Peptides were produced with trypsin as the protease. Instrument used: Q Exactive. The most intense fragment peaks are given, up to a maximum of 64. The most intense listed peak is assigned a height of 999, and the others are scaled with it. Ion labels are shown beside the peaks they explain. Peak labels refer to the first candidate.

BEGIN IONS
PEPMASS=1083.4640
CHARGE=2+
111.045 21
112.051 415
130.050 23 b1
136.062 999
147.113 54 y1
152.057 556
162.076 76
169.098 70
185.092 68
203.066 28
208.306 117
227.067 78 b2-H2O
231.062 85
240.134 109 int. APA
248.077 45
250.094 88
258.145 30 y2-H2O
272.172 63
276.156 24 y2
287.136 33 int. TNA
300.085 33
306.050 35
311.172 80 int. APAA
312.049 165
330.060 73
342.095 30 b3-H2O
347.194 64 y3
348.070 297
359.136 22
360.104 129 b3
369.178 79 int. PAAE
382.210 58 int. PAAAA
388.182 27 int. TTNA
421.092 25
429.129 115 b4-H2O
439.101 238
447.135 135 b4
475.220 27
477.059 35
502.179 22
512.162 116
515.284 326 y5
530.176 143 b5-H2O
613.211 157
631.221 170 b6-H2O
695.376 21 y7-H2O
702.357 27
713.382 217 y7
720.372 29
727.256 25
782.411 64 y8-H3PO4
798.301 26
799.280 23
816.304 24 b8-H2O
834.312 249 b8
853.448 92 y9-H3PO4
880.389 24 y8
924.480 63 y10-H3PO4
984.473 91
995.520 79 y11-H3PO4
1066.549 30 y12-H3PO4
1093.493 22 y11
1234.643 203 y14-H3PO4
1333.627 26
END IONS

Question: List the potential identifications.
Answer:
1. [+42.0106]-SDDSTTNAPAAAAAS[+79.9663]PTPAAEK, secure, 98%

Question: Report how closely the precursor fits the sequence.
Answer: Calc. m/z 1083.4654, error -1.2 ppm.

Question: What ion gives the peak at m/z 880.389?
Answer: The signal at m/z 880.389 corresponds to y8, namely the last 8 residues (SPTPAAEK), charge 1+.